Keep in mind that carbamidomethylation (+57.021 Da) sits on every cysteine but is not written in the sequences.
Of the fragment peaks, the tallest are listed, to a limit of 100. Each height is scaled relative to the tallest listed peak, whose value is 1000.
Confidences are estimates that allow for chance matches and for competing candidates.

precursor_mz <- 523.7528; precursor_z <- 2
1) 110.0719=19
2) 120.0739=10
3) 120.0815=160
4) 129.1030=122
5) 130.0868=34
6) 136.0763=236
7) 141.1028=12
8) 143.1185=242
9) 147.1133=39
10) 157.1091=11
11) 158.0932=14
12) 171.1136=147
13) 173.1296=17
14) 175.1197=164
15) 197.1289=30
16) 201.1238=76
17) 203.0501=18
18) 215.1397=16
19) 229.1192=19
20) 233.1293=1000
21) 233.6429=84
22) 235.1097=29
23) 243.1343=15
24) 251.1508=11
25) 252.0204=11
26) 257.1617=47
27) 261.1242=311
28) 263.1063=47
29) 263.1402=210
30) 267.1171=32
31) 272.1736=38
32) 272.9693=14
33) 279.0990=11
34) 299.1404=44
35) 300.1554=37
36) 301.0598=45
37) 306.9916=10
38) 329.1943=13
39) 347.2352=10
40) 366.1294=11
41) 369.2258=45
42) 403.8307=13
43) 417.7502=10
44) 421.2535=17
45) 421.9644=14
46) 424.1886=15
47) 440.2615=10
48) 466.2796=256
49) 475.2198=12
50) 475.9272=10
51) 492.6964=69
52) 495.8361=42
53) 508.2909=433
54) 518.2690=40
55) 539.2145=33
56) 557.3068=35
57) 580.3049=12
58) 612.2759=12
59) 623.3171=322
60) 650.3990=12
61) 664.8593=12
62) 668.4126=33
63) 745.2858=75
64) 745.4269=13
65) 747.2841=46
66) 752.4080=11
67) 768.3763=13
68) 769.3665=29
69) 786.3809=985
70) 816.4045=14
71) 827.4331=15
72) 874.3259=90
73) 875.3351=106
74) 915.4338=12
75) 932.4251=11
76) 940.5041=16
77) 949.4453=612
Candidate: PYYDSFVR
Estimated confidence: almost certain, 99%
Alternatives: -
Elemental formula: C50H67N11O14
Calculated mass: 1045.4869 Da
Matched intensity: 64%
From protein: Leucine--tRNA ligase, cytoplasmic (LARS1, Q9P2J5)
Location: 212-219
Organism: Homo sapiens
Residues the ladder does not order: F6-V7
Peak assignments: [(120.0815, "immonium F"), (136.0763, "immonium Y"), (157.1091, "y1-18"), (158.0932, "y1-17"), (175.1197, "y1"), (233.1293, "a2"), (235.1097, "internal-SF"), (257.1617, "y2-17"), (261.1242, "b2"), (279.0990, "internal-YD"), (366.1294, "internal-YDS"), (421.2535, "y3"), (424.1886, "b3"), (508.2909, "y4"), (539.2145, "b4"), (623.3171, "y5"), (768.3763, "y6-18"), (786.3809, "y6"), (932.4251, "y7-17"), (949.4453, "y7")]

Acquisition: The origin of the sample is Homo sapiens. Frag. method: HCD.